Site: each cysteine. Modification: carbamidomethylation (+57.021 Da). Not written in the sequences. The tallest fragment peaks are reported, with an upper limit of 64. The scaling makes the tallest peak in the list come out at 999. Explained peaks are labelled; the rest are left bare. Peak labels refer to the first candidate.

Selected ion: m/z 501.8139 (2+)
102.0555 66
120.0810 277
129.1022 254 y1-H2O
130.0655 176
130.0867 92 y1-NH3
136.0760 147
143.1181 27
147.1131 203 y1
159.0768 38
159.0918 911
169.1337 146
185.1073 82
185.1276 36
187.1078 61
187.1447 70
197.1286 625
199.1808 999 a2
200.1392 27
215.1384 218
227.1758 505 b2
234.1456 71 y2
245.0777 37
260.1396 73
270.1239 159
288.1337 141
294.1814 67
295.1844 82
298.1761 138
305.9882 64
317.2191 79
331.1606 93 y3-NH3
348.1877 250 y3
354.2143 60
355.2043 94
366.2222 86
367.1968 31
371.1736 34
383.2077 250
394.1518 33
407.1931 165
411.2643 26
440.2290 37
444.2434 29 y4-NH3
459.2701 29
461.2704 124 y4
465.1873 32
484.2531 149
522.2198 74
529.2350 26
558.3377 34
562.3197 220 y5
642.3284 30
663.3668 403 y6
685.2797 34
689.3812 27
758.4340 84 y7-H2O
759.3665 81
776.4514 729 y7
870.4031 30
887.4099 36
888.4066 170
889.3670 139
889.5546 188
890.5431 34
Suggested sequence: ILLTTLNSK (very high)
PTMs: none
Calculated mass: 1001.6121 Da
Error: +1.1 ppm
Explained intensity: 42%
Bond coverage: 7 of 8
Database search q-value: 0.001
Organism: Clostridioides difficile
Measured neutral mass: 1001.613 Da

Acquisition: Species sampled: Clostridioides difficile 630. Cleaved with trypsin. Recorded with HCD fragmentation (instrument: Q Exactive HF).